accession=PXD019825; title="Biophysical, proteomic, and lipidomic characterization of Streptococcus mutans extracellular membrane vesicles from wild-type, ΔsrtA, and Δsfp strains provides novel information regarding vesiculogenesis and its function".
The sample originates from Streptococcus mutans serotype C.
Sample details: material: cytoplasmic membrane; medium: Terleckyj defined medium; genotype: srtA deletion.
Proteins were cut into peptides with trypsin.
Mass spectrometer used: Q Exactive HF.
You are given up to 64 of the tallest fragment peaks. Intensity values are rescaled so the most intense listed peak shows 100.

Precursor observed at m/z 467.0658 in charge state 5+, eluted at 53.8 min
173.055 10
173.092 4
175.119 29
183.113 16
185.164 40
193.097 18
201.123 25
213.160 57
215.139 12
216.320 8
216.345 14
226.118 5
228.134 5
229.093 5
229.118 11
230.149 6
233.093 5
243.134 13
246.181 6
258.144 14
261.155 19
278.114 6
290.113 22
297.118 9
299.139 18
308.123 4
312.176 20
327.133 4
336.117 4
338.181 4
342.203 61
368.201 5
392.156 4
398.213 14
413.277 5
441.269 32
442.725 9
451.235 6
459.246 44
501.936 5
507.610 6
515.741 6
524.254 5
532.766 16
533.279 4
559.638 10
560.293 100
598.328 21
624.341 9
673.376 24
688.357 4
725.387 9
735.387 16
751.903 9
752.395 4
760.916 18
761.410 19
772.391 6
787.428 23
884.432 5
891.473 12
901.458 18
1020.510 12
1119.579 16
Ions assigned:
  261.155 y2 +NK
  398.213 y3 +H
  598.328 y5 +SL
  735.387 y6 +H
  368.201 y6++
  891.473 y8 +GV
  1020.510 y9 +E
  1119.579 y10 +V
  560.293 y10++
  624.341 y11++ +K
  725.387 y13++ +TT
  760.916 y14++ +A
  507.610 y14+++
  559.638 y16+++ +GV
  213.160 b2 +VL
  342.203 b3 +E
  441.269 b4 +V
  751.903 y14-H2O++
  752.395 y14-NH3++
  185.164 a2
  413.277 a4
  173.092 int(AT)
  183.113 int(SL-H2O)
  201.123 int(SL)
  215.139 int(IT)
  228.134 int(GVA)
  229.118 int(EV)
  230.149 int(TK)
  243.134 int(LE)
  258.144 int(TGV)
  338.181 int(HSL)
ID: VLEVITGVATTKVEGVHSLHNK - confident
Precursor error: -1.4 ppm
Intensity explained: 60%
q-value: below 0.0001
From protein: Asp23/Gls24 family envelope stress response protein (IGS65_009225, A0AAX1K5B7)
Taxon: Streptococcus mutans